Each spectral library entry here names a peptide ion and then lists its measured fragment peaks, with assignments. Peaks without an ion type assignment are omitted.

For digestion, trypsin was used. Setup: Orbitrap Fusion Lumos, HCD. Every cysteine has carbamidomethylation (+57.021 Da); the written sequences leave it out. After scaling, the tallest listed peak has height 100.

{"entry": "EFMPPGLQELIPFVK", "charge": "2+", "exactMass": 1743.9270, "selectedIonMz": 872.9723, "mz_array": [120.081, 129.102, 147.113, 217.134, 245.128, 246.181, 249.124, 252.135, 259.107, 277.119, 390.146, 408.164, 473.269, 490.304, 620.873, 621.372, 622.325, 669.398, 734.919, 973.582, 1143.665, 1240.743, 1255.635, 1337.788], "intensity_array": [2, 2, 2, 1, 1, 2, 8, 2, 3, 14, 2, 1, 1, 18, 5, 5, 1, 100, 4, 2, 2, 12, 2, 20], "annotation": ["immonium F", "y1-H2O", "y1", "internal-PF-CO", "internal-PF", "y2", "a2", "internal-PPG", "b2-H2O", "b2", "b3-H2O", "b3", "y4-NH3", "y4", "y11++", "y11++ M+1", "internal-PPGLQE", "y12++", "y13++", "y8", "y10", "y11", "b11", "y12"]}
How sure: firm

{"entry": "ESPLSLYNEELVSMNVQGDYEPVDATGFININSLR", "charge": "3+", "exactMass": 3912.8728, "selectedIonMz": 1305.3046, "mz_array": [136.076, 175.119, 296.124, 301.117, 312.155, 333.126, 375.236, 432.192, 489.279, 496.242, 514.241, 602.367, 609.323, 627.339, 716.408, 749.907, 758.909, 772.385, 790.402, 829.494, 904.448, 976.560, 1015.486, 1016.471, 1033.588, 1055.030, 1134.632, 1144.523, 1162.539, 1205.669, 1275.621, 1320.690, 1356.670, 1357.663, 1374.674, 1461.690, 1516.822, 1645.856], "intensity_array": [4, 13, 5, 6, 12, 5, 12, 10, 32, 8, 4, 14, 14, 5, 62, 14, 46, 7, 8, 37, 9, 17, 7, 7, 61, 11, 47, 8, 16, 28, 20, 44, 11, 14, 38, 7, 100, 13], "annotation": ["immonium Y", "y1", "b3-H2O", "internal-QGD", "internal-PVD", "internal-SMN", "y3", "internal-VSMN", "y4", "b5-H2O", "b5", "y5", "b6-H2O", "b6", "y6", "y14-H2O++", "y14++", "b7-H2O", "b7", "y7", "b8", "y8", "b9-H2O", "b9-NH3", "y9", "y19++", "y10", "b10-H2O", "b10", "y11", "b11", "y12", "b12-H2O", "b12-NH3", "b12", "b13", "y14", "y15"]}
How sure: firm

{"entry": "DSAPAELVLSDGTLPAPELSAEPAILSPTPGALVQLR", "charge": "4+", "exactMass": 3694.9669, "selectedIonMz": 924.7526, "mz_array": [141.103, 169.098, 171.114, 185.057, 199.109, 227.104, 256.094, 274.105, 282.183, 298.141, 340.188, 395.196, 395.268, 411.226, 416.264, 427.269, 477.793, 508.281, 510.294, 515.334, 517.315, 526.321, 553.225, 569.836, 571.237, 623.380, 627.302, 628.421, 684.323, 755.398, 765.381, 766.967, 783.392, 853.531, 878.470, 896.478, 954.580, 965.499, 983.509, 1033.625, 1051.632, 1071.105, 1080.116, 1098.545, 1138.665, 1164.168, 1238.596, 1251.751, 1256.609, 1351.683, 1364.840, 1369.694, 1532.927, 1537.789], "intensity_array": [3, 10, 3, 5, 6, 5, 12, 2, 8, 7, 6, 5, 3, 6, 4, 29, 3, 5, 6, 4, 3, 15, 2, 11, 5, 4, 13, 3, 11, 4, 7, 7, 17, 45, 5, 13, 7, 14, 8, 4, 100, 3, 13, 4, 48, 19, 15, 22, 10, 15, 3, 9, 19, 3], "annotation": ["internal-AP-CO", "internal-AP", "internal-PT-CO", "b2-H2O", "internal-PT", "internal-PE", "b3-H2O", "b3", "internal-LPA", "internal-PAE", "internal-PEL", "internal-PAPE", "internal-PAIL", "internal-PAEL", "y3", "y8++", "y9++", "internal-PAPEL", "internal-PAELV", "y4", "y10-H2O++", "y10++", "b6-H2O", "y11++", "b6", "internal-PAELVL", "internal-PELSAE", "y5", "b7", "a8", "b8-H2O", "y15++", "b8", "y8", "b9-H2O", "b9", "y9", "b10-H2O", "b10", "y10-H2O", "y10", "y21-H2O++", "y21++", "b11", "y11", "y23++", "b13-H2O", "y12", "b13", "b14-H2O", "y13", "b14", "y15", "b16"]}
How sure: firm

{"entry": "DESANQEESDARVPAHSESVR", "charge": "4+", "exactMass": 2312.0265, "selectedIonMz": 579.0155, "mz_array": [110.071, 217.083, 245.078, 314.101, 332.111, 385.136, 403.557, 433.210, 470.908, 556.938, 569.314, 574.511, 574.766, 577.298, 599.623, 604.830, 637.640, 661.319, 690.329, 705.863, 770.383, 834.903, 882.448, 898.934, 955.963], "intensity_array": [10, 100, 86, 15, 19, 11, 29, 21, 21, 22, 28, 14, 16, 23, 21, 57, 72, 40, 66, 41, 76, 81, 15, 31, 26], "annotation": ["immonium H", "a2", "b2", "b3-H2O", "b3", "b4-H2O", "y11+++", "y8-NH3++", "y13+++", "y15+++", "y10++", "prec-H2O++++", "prec-NH3++++", "y5", "y16+++", "y11++", "y17+++", "y18+++", "y19+++", "y13++", "y14++", "y15++", "y8", "y16++", "y17++"]}
How sure: firm

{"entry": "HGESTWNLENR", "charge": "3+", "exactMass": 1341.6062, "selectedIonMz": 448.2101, "mz_array": [110.072, 159.092, 175.118, 195.089, 272.134, 289.164, 306.118, 324.131, 393.152, 400.194, 411.163, 418.205, 494.202, 512.212, 531.290, 628.308, 645.333, 680.282, 698.292, 812.336, 814.385], "intensity_array": [20, 100, 19, 20, 9, 87, 8, 20, 12, 12, 11, 66, 53, 41, 51, 44, 80, 10, 14, 22, 13], "annotation": ["immonium H", "immonium W", "y1", "b2", "y2-NH3", "y2", "b3-H2O", "b3", "b4-H2O", "y3-H2O", "b4", "y3", "b5-H2O", "b5", "y4", "y5-NH3", "y5", "b6-H2O", "b6", "b7", "y6-NH3"]}
How sure: firm